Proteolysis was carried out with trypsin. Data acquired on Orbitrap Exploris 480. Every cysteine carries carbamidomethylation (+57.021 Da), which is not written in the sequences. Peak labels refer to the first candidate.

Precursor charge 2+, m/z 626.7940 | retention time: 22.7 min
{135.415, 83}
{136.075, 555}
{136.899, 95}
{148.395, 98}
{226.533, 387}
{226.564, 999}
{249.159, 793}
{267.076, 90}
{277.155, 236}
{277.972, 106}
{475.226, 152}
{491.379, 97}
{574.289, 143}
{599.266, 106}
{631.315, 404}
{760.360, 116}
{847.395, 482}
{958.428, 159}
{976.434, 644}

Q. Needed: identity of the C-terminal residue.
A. R, arginine.

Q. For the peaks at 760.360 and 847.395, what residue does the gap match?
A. The gap amounts to 87.035; the matching residue is serine (S) at residue mass 87.032.

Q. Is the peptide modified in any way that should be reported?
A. No, none to report.

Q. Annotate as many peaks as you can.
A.
m/z 475.23: y4
m/z 631.32: y6
m/z 760.36: y7
m/z 847.40: y8
m/z 976.43: y9
m/z 277.16: b2
m/z 958.43: y9-H2O
m/z 249.16: a2
m/z 136.08: imm. Y

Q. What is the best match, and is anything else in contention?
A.
1. LYESEGVENGR | high

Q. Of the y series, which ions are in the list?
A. y4, y6, y7, y8 and y9.

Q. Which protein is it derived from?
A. Carbohydrate ABC transporter substrate-binding protein, CUT1 family (SAMN02745226_00441, A0A1M7S4G9), residues 338 to 348.